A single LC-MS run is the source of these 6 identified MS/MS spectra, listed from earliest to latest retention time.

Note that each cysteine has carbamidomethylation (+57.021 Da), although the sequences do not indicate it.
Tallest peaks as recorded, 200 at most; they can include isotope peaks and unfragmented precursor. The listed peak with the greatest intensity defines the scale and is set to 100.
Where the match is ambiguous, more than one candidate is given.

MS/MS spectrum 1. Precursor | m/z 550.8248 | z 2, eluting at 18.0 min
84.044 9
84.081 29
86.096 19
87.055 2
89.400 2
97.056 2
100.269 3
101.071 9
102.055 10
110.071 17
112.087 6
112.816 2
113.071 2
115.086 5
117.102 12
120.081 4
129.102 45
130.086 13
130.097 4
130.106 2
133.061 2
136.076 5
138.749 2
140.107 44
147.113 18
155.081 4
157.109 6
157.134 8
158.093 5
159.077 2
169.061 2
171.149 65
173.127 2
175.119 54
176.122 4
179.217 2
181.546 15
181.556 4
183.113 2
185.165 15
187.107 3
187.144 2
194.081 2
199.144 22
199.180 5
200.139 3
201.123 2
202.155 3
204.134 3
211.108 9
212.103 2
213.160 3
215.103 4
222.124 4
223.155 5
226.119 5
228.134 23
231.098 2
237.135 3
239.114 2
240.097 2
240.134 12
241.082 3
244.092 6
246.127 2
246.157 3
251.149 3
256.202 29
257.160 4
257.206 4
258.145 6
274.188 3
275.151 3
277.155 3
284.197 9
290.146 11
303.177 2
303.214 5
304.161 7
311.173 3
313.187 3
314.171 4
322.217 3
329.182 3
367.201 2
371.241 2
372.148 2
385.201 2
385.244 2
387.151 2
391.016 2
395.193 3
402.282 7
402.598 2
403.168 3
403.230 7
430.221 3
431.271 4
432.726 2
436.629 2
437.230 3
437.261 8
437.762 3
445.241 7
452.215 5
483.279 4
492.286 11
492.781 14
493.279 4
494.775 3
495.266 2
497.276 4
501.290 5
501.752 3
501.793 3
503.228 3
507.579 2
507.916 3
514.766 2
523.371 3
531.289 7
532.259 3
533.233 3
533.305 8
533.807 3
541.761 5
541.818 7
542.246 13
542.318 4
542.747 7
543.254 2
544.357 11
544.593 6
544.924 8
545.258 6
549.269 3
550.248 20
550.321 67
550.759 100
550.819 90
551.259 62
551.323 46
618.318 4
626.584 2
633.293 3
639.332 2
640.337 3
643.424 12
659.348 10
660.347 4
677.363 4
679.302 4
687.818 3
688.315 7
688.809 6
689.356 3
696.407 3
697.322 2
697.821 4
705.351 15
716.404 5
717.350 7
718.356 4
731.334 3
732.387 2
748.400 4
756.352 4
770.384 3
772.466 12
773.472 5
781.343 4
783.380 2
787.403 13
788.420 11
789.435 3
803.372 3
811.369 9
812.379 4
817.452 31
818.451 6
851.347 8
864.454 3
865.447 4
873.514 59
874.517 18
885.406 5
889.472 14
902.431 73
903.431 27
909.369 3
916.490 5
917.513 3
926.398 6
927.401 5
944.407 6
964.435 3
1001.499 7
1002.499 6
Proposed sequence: VQTEVLQKR
Probability correct: 0.99
Ions assigned: 873.51 (y7), 175.12 (y1), 84.08 (immonium K-NH3), 228.13 (b2), 86.10 (immonium L/I), 874.52 (y7 isotope), 492.78 (y8-NH3++), 643.42 (y5), 772.47 (y6), 492.29 (y8-H2O++), 544.36 (y4), 102.06 (immonium E), 211.11 (b2-NH3), 101.07 (immonium Q), 84.04 (immonium E-H2O), 437.26 (y7++), 541.82 (precursor-H2O++), 112.09 (immonium R-NH3), 157.11 (y1-H2O), 158.09 (y1-NH3), 501.29 (y8++), 773.47 (y6 isotope), 303.21 (y2), 493.28 (y8-NH3++ isotope), 542.32 (precursor-H2O++ isotope), 431.27 (y3), 176.12 (y1 isotope), 501.79 (y8++ isotope), 200.14 (a2), 329.18 (b3), 311.17 (b3-H2O), 437.76 (y7++ isotope), 322.22 (y5++)

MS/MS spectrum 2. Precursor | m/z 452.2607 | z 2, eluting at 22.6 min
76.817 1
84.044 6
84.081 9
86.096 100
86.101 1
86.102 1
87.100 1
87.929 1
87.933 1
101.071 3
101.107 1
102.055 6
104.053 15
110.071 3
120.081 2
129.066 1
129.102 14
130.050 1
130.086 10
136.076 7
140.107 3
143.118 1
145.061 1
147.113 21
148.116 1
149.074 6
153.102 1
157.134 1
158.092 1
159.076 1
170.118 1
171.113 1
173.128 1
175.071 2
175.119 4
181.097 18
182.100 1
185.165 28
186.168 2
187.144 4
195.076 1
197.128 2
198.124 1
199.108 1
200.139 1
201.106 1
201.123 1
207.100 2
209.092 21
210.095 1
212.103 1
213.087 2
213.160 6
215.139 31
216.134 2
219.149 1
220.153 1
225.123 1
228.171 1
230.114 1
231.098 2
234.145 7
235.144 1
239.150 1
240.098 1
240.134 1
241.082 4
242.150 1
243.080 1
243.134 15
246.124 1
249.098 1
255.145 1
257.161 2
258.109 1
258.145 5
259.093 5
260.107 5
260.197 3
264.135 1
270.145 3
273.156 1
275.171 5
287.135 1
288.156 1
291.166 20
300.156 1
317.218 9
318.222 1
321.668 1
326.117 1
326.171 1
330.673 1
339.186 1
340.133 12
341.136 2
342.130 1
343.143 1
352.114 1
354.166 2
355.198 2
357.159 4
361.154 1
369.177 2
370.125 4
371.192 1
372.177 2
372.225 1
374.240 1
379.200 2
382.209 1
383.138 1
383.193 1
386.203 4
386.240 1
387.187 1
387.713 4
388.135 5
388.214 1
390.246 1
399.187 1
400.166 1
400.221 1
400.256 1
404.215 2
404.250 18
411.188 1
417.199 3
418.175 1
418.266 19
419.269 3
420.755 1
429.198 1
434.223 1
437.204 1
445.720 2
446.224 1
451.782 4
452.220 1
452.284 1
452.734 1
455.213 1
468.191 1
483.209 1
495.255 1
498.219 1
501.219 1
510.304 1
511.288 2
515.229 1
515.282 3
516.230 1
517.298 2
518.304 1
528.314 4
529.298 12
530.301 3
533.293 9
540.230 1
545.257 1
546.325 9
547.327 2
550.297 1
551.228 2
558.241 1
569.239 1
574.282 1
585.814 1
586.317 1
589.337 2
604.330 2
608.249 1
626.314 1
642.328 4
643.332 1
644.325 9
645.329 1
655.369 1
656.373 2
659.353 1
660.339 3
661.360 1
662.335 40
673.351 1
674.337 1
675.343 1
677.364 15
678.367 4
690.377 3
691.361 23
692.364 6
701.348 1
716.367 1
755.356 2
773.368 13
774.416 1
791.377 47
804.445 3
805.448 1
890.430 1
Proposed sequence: VISSIEQK
Probability correct: 0.95
Ions assigned: 86.10 (immonium L/I), 185.17 (a2), 691.36 (y6), 147.11 (y1), 129.10 (y1-H2O), 130.09 (y1-NH3), 84.08 (immonium K-NH3), 692.36 (y6 isotope), 102.06 (immonium E), 213.16 (b2), 84.04 (immonium E-H2O), 258.15 (y2-NH3), 275.17 (y2), 386.20 (y3-H2O), 101.07 (immonium Q), 270.15 (internal ISS-H2O), 804.45 (y7), 417.20 (internal SSIE), 257.16 (y2-H2O), 404.22 (y3), 604.33 (y5), 186.17 (a2 isotope), 517.30 (y4), 288.16 (internal ISS), 805.45 (y7 isotope), 87.10 (immonium L/I isotope), 518.30 (y4 isotope), 371.19 (internal IEQ), 674.34 (y6-NH3), 673.35 (y6-H2O), 148.12 (y1 isotope), 675.34 (y6-NH3 isotope), 101.11 (immonium K), 387.19 (y3-NH3)

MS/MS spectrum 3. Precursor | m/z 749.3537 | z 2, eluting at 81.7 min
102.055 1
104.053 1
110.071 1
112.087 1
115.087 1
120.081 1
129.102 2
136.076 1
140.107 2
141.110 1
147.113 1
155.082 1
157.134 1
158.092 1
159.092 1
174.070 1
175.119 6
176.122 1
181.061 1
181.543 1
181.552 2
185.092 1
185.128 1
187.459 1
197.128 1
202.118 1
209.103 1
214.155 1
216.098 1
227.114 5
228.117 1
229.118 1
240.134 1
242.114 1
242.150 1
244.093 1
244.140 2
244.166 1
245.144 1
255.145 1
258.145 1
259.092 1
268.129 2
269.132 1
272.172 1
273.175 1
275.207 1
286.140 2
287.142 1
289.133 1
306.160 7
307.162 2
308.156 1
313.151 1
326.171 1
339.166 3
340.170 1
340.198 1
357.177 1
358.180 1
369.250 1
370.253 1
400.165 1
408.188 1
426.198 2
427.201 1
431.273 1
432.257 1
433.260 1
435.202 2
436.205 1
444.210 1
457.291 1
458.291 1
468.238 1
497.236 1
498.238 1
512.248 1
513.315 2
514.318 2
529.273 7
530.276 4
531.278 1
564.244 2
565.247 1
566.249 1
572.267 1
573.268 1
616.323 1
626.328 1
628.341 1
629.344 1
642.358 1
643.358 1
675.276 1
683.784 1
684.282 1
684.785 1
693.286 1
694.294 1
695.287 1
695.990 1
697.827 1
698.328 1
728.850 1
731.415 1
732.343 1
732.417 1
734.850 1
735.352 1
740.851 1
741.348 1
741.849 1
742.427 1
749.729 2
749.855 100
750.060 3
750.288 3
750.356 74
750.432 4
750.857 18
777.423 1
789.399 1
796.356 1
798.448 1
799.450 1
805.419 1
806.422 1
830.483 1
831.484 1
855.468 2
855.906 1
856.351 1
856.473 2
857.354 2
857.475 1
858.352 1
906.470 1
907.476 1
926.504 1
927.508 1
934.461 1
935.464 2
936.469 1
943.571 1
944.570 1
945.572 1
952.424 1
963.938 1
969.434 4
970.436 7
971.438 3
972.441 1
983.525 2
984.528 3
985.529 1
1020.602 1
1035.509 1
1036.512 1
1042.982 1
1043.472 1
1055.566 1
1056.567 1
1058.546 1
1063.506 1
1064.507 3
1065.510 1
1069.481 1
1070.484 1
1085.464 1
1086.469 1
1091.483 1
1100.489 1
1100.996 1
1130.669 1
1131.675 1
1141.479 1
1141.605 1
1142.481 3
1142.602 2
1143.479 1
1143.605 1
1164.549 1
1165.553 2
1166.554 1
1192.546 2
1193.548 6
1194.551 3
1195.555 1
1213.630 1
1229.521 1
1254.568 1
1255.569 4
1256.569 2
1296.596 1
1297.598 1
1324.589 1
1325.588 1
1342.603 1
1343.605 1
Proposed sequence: SRLGDLYEEEMR
Probability correct: 0.99
Ions assigned: 529.27 (b5), 306.16 (y2), 175.12 (y1), 227.11 (b2-NH3), 530.28 (b5 isotope), 969.43 (y7), 286.14 (internal LGD), 435.20 (y3), 1192.55 (b10), 307.16 (y2 isotope), 244.14 (b2), 564.24 (y4), 289.13 (y2-NH3), 136.08 (immonium Y), 934.46 (b8), 1063.51 (b9), 1141.48 (y9), 531.28 (b5 2nd isotope), 158.09 (y1-NH3), 1164.55 (a10), 693.29 (y5), 102.06 (immonium E), 694.29 (y5 isotope), 228.12 (b2-NH3 isotope), 565.25 (y4 isotope), 856.35 (y6), 805.42 (b7), 436.21 (y3 isotope), 642.36 (b6), 176.12 (y1 isotope), 1254.57 (y10), 340.20 (b3-NH3), 512.25 (b5-NH3), 287.14 (internal LGD isotope), 112.09 (immonium R-NH3), 906.47 (a8), 907.48 (a8 isotope), 675.28 (y5-H2O), 1035.51 (a9), 245.14 (b2 isotope), 104.05 (immonium M), 566.25 (y4 2nd isotope), 777.42 (a7)

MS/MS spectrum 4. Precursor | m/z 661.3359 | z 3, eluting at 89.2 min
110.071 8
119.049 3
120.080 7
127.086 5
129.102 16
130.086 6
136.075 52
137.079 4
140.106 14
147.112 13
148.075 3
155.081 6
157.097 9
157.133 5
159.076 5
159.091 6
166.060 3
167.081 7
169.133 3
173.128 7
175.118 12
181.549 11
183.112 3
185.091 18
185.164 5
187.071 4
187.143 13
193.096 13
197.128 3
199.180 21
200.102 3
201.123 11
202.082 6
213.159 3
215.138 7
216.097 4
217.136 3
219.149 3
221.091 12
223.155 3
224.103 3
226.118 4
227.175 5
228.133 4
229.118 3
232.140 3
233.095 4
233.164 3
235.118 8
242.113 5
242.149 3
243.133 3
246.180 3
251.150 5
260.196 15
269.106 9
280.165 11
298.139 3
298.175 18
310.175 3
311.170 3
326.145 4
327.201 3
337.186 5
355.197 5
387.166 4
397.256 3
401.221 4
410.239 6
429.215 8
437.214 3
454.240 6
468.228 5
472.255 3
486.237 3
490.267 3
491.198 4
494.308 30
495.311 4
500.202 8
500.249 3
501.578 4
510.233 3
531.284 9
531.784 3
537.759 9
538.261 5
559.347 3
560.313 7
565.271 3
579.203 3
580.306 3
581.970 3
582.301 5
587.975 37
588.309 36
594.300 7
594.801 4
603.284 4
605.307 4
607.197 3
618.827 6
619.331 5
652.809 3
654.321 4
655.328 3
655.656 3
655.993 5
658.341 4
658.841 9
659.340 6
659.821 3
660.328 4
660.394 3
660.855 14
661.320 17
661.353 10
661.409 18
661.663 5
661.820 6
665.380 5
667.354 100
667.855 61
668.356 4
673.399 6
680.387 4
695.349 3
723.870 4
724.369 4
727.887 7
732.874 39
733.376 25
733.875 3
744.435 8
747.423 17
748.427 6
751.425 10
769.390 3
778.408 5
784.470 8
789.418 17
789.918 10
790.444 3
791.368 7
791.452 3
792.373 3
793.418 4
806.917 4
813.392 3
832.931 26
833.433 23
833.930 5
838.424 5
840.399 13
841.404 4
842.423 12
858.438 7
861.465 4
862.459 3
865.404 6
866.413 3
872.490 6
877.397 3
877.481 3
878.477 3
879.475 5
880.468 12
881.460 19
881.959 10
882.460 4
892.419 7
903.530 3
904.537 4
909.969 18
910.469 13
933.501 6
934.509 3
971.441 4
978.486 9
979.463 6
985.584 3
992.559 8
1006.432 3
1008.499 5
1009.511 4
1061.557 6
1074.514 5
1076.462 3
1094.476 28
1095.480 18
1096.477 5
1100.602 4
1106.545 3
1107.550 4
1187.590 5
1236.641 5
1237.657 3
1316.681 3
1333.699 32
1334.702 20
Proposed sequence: YGPSLMPGGNKEAWPHIK
Probability correct: 0.99
Ions assigned: 667.35 (y12++), 667.86 (y12++ isotope), 136.08 (immonium Y), 732.87 (y13++), 587.98 (y16+++), 588.31 (y16+++ isotope), 1333.70 (y12), 494.31 (y4), 832.93 (y15++), 733.38 (y13++ isotope), 833.43 (y15++ isotope), 1334.70 (y12 isotope), 881.46 (y16++), 298.18 (internal PSL), 185.09 (internal PS), 909.97 (y17++), 789.42 (y14++), 129.10 (y1-H2O), 260.20 (y2), 147.11 (y1), 193.10 (a2), 910.47 (y17++ isotope), 221.09 (b2), 880.47 (y7), 280.17 (internal PSL-H2O), 201.12 (internal SL), 751.43 (y6), 881.96 (y16++ isotope), 789.92 (y14++ isotope), 157.10 (internal PS-CO), 658.84 (y12-NH3++), 110.07 (immonium H), 235.12 (internal PH), 429.22 (internal PSLM), 173.13 (internal SL-CO), 167.08 (internal PS-H2O), 618.83 (y11++), 130.09 (y1-NH3), 159.09 (immonium W), 454.24 (internal PGGNK), 155.08 (internal GP), 659.34 (y12-NH3++ isotope), 619.33 (y11++ isotope), 833.93 (y15++ 2nd isotope), 355.20 (internal GPSL), 1236.64 (y11), 251.15 (internal HI), 127.09 (internal GP-CO), 242.11 (internal GPS), 387.17 (b4-H2O), 495.31 (y4 isotope), 326.15 (internal PGGN), 723.87 (y13-H2O++), 680.39 (y5), 668.36 (y12++ 2nd isotope), 882.46 (y16++ 2nd isotope), 137.08 (immonium Y isotope), 724.37 (y13-H2O++ isotope), 500.25 (b5-H2O), 224.10 (internal GPS-H2O), 397.26 (y3), 183.11 (internal SL-H2O), 223.16 (internal HI-CO), 1316.68 (y12-NH3), 733.88 (y13++ 2nd isotope)
Likely co-fragmented peptide: MHTTFEHDIQALGTQVR (3+), giving 175.12 (y1), 269.11 (b2), 560.31 (y5), 673.40 (y6), 744.44 (y7), 872.49 (y8), 985.58 (y9), 1100.60 (y10), 1237.66 (y11)

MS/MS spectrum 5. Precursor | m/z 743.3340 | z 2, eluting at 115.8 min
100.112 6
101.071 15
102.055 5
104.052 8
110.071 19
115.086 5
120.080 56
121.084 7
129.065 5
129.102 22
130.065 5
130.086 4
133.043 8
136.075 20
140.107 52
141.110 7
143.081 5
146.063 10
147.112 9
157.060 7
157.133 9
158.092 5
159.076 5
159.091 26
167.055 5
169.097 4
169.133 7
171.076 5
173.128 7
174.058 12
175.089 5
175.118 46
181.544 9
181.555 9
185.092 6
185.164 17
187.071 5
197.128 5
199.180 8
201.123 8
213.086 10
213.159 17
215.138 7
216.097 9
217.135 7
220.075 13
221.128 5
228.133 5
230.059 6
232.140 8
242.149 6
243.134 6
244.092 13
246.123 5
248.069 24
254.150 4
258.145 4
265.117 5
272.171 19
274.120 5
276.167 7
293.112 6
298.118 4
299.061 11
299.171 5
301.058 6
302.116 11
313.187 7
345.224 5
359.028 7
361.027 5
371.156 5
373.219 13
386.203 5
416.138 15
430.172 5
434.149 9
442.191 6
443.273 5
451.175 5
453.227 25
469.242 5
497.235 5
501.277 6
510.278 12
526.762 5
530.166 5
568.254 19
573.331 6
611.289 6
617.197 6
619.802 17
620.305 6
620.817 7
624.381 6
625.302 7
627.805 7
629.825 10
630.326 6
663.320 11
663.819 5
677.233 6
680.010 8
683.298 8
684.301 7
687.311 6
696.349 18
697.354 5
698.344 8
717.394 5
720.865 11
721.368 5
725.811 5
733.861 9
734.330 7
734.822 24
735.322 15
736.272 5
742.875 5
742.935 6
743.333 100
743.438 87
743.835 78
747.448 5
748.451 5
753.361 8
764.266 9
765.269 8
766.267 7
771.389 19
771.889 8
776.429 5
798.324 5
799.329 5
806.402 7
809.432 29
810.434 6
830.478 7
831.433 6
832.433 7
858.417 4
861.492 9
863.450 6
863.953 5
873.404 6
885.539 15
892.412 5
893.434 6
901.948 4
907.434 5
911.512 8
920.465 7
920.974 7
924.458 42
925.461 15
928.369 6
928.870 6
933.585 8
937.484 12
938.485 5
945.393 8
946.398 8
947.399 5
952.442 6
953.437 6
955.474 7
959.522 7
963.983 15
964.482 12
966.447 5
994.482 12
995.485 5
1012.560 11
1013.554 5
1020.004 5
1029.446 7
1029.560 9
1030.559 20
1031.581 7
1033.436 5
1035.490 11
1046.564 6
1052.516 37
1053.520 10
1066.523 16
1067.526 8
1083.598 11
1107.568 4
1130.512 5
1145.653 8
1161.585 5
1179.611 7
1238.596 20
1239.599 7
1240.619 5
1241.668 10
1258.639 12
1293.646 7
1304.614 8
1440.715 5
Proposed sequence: CSWQDLKDFMR
Probability correct: 0.99
Ions assigned: 743.33 (precursor++), 743.84 (precursor++ isotope), 120.08 (immonium F), 175.12 (y1), 924.46 (y7), 1052.52 (y8), 809.43 (y6), 159.09 (immonium W), 453.23 (y3), 248.07 (b2), 734.82 (precursor-NH3++), 1238.60 (y9), 568.25 (y4), 696.35 (y5), 619.80 (y9++), 416.14 (b3-H2O), 101.07 (immonium Q), 925.46 (y7 isotope), 735.32 (precursor-NH3++ isotope), 220.08 (a2), 663.32 (y10++), 1035.49 (y8-NH3), 1053.52 (y8 isotope), 434.15 (b3), 104.05 (immonium M), 133.04 (a1), 734.33 (precursor-H2O++), 121.08 (immonium F isotope), 1239.60 (y9 isotope), 620.31 (y9++ isotope), 611.29 (y9-NH3++), 810.43 (y6 isotope), 230.06 (b2-H2O), 677.23 (b5), 158.09 (y1-NH3), 430.17 (internal WQD), 907.43 (y7-NH3), 663.82 (y10++ isotope), 1033.44 (b8), 526.76 (y8++), 697.35 (y5 isotope)

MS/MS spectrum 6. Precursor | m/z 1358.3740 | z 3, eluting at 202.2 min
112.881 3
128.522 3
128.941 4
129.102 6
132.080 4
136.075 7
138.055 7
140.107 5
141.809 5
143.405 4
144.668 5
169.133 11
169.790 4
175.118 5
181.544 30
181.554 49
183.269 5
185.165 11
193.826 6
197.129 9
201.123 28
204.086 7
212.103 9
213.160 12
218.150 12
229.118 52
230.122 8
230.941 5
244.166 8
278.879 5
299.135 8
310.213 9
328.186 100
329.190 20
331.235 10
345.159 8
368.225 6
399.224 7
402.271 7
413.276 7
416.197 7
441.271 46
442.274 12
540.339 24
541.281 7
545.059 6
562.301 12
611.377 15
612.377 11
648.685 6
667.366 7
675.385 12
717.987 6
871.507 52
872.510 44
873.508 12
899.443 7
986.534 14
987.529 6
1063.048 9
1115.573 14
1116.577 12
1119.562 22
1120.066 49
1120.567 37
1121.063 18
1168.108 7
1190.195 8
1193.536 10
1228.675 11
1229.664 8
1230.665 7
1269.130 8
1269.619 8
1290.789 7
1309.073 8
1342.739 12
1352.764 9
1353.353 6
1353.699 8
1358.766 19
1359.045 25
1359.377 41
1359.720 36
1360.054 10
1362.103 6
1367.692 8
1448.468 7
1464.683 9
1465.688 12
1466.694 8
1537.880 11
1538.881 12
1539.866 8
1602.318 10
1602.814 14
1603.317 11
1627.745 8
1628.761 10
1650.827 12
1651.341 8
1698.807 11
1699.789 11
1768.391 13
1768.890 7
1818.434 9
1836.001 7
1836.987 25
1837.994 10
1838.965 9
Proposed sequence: DIVLVAYSALGSHREEPWVDPNSPVLLEDPVLCALAK
Probability correct: 0.90
Ions assigned: 328.19 (b3), 871.51 (y8), 229.12 (b2), 1120.07 (b20++ isotope), 441.27 (b4), 872.51 (y8 isotope), 1120.57 (b20++ 2nd isotope), 201.12 (a2), 540.34 (b5), 1119.56 (b20++), 329.19 (b3 isotope), 1121.06 (b20++ 3rd isotope), 611.38 (b6), 1115.57 (y10), 986.53 (y9), 213.16 (internal IV), 873.51 (y8 2nd isotope), 1116.58 (y10 isotope), 218.15 (y2), 675.39 (y6), 1538.88 (y14 isotope), 442.27 (b4 isotope), 562.30 (y5), 612.38 (b6 isotope), 185.17 (internal IV-CO), 1537.88 (y14), 169.13 (internal PV-CO), 331.24 (y3), 212.10 (internal PN), 310.21 (internal PVL), 197.13 (internal PV), 345.16 (internal LCA), 299.14 (internal PNS), 230.12 (b2 isotope), 1836.00 (y17), 402.27 (y4), 667.37 (internal PVLLED), 413.28 (a4), 136.08 (immonium Y), 416.20 (internal CALA), 541.28 (internal PVLCA), 129.10 (y1-H2O), 987.53 (y9 isotope)

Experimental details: Organisms in this study: Escherichia coli and Homo sapiens. Conditions of this sample: strain: A549; material: cells; treatment: 4% formaldehyde fixation; dose: 1 mM labeling reagent; time: 30 min labeling; medium: Ham's F-12K with 10% FBS. Proteolysis: trypsin. Which instrument and fragmentation? Orbitrap Eclipse and HCD.